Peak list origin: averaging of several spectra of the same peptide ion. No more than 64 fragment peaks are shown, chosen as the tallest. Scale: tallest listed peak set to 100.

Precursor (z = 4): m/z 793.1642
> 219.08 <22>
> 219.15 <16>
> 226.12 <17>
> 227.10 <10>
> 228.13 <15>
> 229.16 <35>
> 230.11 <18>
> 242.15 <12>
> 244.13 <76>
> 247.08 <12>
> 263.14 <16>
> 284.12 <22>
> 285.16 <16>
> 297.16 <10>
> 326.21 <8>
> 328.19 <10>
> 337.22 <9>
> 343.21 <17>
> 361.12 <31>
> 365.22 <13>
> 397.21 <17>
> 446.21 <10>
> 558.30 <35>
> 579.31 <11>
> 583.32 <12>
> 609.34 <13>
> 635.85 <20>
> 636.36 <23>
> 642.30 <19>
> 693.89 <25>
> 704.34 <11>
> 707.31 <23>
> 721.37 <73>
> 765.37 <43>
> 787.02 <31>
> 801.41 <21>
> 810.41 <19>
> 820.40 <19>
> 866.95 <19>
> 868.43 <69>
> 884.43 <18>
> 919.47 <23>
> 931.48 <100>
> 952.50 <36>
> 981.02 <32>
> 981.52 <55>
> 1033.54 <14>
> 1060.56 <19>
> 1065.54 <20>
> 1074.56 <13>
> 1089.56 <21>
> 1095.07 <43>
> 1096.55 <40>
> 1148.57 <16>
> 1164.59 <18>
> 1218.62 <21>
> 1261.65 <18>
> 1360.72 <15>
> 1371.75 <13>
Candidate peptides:
* DMNVTVKPAAHPVGTTLEVLDLFYNTPAR (almost certain)
Modifications: none
Chemical formula: C142H225N37O43S
Theoretical neutral mass: 3168.6278 Da
Matched intensity: 48%
From protein: DNA mismatch repair protein MutL (mutL, P23367)
Protein's organism: Escherichia coli
Stretches of unproven order: D1-M2, V4-H11, G14-T16, N25-T26, P27-R29
Assignments: {"y3": 343.21, "y5": 558.30, "y6": 721.37, "y7": 868.43, "y8": 981.52, "y9": 1096.55, "b2": 247.08, "b3": 361.12, "b11": 1164.59, "b12": 1261.65, "b13": 1360.72, "b16^2": 810.41, "b17^2": 866.95, "b18^2": 931.48, "b19^2": 981.02, "b21^2": 1095.07, "y6-NH3": 704.34, "b6-H2O": 642.30, "b16-H2O^2": 801.41, "a2": 219.08, "internal-VLD": 328.19, "internal-MNVT": 446.21}

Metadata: Sample origin: Escherichia coli. The data were collected using HCD fragmentation.